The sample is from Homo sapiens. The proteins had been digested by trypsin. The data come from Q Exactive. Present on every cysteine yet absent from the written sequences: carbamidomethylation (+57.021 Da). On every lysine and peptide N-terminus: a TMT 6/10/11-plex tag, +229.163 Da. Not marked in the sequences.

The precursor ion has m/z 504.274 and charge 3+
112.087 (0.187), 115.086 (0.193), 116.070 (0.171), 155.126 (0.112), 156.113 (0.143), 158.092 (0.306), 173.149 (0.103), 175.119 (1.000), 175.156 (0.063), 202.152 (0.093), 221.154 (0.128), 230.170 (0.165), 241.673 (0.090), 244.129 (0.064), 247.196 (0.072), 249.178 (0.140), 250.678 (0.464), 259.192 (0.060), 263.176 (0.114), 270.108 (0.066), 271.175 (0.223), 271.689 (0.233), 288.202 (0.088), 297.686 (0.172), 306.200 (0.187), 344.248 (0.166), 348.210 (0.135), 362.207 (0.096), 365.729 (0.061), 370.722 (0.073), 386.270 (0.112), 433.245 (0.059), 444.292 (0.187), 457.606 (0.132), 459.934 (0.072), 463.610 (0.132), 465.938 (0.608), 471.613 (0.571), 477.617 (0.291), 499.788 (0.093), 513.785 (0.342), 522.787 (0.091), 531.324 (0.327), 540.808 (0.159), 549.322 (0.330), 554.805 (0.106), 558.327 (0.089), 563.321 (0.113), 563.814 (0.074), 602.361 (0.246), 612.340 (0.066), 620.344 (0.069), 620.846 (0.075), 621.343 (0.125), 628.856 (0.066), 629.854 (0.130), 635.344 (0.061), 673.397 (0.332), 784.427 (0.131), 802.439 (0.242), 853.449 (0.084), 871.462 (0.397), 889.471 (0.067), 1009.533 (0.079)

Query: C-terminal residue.
Arginine, R.

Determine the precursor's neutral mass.
1509.800 Da, where the mass equals 3 times (m/z − 1.00728).

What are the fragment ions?
| m/z | ion |
|---|---|
| 175.12 | y1 |
| 288.20 | y2 |
| 444.29 | y4 |
| 531.32 | y5 |
| 602.36 | y6 |
| 673.40 | y7 |
| 802.44 | y8 |
| 386.27 | b1 |
| 271.69 | b2^2+ |
| 158.09 | y1-17 |
| 271.18 | y2-17 |
| 784.43 | y8-18 |
| 871.46 | y9-98 |
| 263.18 | b2-17^2+ |
| 306.20 | b3-98^2+ |
| 370.72 | b4-98^2+ |
| 513.79 | b8-98^2+ |
| 563.32 | b9-98^2+ |
| 471.61 | prec-98^3+ |
| 244.13 | int. SGV |
| 112.09 | imm(R-17) |
| 230.17 | whole tag |

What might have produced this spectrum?
RRS[+79.9663]EAASGVLR
Estimated probability: 0.99

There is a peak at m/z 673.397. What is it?
The ion observed at m/z 673.397 is y7. It represents the last 7 residues (AASGVLR), charge 1+.